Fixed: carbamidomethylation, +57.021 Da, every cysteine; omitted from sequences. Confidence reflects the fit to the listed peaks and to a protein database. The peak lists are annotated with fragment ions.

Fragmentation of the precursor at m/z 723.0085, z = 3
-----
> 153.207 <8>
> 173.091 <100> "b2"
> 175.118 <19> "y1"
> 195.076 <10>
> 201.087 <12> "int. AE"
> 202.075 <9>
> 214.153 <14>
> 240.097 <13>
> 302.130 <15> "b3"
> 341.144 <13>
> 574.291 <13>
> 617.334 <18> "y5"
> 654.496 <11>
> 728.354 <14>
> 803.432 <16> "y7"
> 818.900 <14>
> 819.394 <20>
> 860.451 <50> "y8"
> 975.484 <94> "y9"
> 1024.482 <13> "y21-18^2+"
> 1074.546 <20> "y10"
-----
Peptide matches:
#1 TAETGAATSTSDVN(deam)GSVGQKER [highly likely]
Modified residues: deamidation on N14
Formula: C85H143N27O39
Error: +0.0 ppm
Backbone bonds with an ion: 8 of 21
Source protein: NADH:ubiquinone reductase (non-electrogenic) (PTTT1_LOCUS53510, A0A8J9TFD5)
Residues the ladder does not order: T1-A2, T4-D12, S16-V17, G18-E21

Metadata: Species sampled: Phaeodactylum tricornutum. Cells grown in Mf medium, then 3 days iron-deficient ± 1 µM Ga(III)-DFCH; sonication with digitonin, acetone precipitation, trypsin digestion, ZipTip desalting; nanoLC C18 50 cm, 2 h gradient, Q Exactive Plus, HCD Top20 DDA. Sample conditions: material: cells. Proteolysis: trypsin. What were the spectra measured on? Q Exactive Plus.